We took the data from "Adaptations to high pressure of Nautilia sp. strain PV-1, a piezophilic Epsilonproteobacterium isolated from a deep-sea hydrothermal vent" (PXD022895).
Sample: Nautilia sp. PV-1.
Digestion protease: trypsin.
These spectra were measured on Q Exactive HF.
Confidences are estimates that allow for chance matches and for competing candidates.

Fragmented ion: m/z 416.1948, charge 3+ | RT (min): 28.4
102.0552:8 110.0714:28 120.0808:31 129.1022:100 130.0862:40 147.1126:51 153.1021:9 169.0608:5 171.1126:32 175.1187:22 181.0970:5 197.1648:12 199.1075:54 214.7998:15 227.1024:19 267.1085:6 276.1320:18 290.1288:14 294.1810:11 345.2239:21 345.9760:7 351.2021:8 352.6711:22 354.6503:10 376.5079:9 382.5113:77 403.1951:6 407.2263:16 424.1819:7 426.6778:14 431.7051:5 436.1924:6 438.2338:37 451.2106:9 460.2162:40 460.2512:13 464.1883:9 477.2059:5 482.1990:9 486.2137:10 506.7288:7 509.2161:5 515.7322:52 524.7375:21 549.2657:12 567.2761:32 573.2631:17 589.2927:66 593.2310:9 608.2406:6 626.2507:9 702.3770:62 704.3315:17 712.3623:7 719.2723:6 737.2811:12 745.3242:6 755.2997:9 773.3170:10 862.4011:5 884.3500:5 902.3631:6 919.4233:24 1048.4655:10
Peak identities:
| m/z | ion |
|---|---|
| 147.1126 | y1 +K |
| 294.1810 | y2 +F |
| 351.2021 | y3 +G |
| 438.2338 | y4 +S |
| 567.2761 | y5 +E |
| 704.3315 | y6 +H |
| 352.6711 | y6 2+ |
| 403.1951 | y7 2+ +T |
| 862.4011 | y8 +G |
| 431.7051 | y8 2+ |
| 919.4233 | y9 +G |
| 460.2162 | y9 2+ |
| 1048.4655 | y10 +E |
| 524.7375 | y10 2+ |
| 573.2631 | y11 2+ +P |
| 382.5113 | y11 3+ |
| 199.1075 | b2 +TP |
| 477.2059 | b10 2+ |
| 129.1022 | y1-H2O |
| 130.0862 | y1-NH3 |
| 549.2657 | y5-H2O |
| 451.2106 | y9-H2O 2+ |
| 515.7322 | y10-H2O 2+ |
| 181.0970 | b2-H2O |
| 424.1819 | b5-H2O |
| 171.1126 | a2 |
| 227.1024 | int. PE |
| 267.1085 | int. HE |
| 102.0552 | immonium E |
| 110.0714 | immonium H |
| 120.0808 | immonium F |
Peptide: TPEGGTHESGFK, probability 99%
Share of listed intensity explained: 64% | Backbone bonds with an ion: 11 of 11 | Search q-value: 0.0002 | Measured neutral mass: 1245.563 Da | Order not fixed by the main ion series: none